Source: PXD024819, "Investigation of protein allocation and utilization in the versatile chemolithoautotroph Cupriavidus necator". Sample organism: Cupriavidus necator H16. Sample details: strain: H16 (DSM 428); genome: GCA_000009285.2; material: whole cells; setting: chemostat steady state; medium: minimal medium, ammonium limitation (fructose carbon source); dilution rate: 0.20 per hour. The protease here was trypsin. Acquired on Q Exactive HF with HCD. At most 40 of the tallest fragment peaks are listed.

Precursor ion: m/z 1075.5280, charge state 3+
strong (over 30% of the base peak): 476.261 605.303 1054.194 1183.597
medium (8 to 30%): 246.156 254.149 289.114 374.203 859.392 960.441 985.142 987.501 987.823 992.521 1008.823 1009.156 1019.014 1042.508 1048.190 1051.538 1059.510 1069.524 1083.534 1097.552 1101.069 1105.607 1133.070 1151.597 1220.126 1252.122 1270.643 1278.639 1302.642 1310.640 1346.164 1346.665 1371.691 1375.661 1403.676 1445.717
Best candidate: VTAFDSTHTVESVVM[Oxidation]SFIVNRPADEPGFR
Reliability: probable
Mods: oxidation on M15
Chemical formula: C142H218N38O46S
Monoisotopic mass: 3223.5608 Da
Intensity explained: 79%
Bond coverage: 13 of 28
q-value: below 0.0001
Precursor neutral mass: 3223.562 Da
Peaks accounted for:
m/z 254.15: b_3-H2O
m/z 476.26: y_4
m/z 605.30: y_5
m/z 859.39: b_8
m/z 960.44: b_9
m/z 985.14: y_26 3+
m/z 1008.82: y_27 3+
m/z 1009.16: y_27 3+ M+1
m/z 1019.01: y_18 2+
m/z 1042.51: y_28 3+
m/z 1051.54: y_19-CH4SO 2+
m/z 1054.19: precursor-CH4SO 3+
m/z 1059.51: b_10
m/z 1069.52: precursor-H2O 3+
m/z 1083.53: y_19 2+
m/z 1101.07: y_20-CH4SO 2+
m/z 1133.07: y_20 2+
m/z 1151.60: y_21-CH4SO 2+
m/z 1183.60: y_21 2+
m/z 1220.13: y_22-CH4SO 2+
m/z 1252.12: y_22 2+
m/z 1270.64: y_23-CH4SO 2+
m/z 1302.64: y_23 2+
m/z 1310.64: b_24 2+
m/z 1346.16: y_24 2+
m/z 1346.67: y_24 2+ M+1
m/z 1403.68: y_25 2+